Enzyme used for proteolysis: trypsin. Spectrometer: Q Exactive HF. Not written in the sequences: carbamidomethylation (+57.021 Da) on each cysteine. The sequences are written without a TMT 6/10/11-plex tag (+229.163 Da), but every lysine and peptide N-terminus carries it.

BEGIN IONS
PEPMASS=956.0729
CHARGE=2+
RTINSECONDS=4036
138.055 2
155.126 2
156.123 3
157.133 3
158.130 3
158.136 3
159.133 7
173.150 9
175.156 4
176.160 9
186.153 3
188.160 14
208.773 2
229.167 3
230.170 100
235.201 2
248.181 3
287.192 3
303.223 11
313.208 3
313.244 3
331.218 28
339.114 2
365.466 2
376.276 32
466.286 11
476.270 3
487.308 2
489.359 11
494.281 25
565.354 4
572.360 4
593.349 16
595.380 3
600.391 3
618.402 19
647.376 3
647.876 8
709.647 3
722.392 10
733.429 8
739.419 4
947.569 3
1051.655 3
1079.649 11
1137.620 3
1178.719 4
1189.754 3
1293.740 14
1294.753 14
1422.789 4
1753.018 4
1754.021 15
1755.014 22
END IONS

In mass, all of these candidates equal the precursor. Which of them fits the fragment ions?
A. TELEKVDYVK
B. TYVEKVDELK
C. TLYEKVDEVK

(B)
Matched b and y ions: 2 for A, 15 for B and 2 for C.

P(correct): 0.99
Ion assignments:
- 230.170: intact tag
- 303.223: a1
- 331.218: b1
- 376.276: y1
- 466.286: a2
- 476.270: b2-H2O
- 487.308: internal EK
- 489.359: y2
- 494.281: b2
- 565.354: a3
- 572.360: internal KVD
- 593.349: b3
- 595.380: y6++
- 600.391: y3-H2O
- 618.402: y3
- 647.376: b7++
- 722.392: b4
- 733.429: y4
- 947.569: p-NH3++
- 1051.655: a5
- 1079.649: b5
- 1178.719: b6
- 1189.754: y6
- 1293.740: b7
- 1294.753: b7 13C
- 1422.789: b8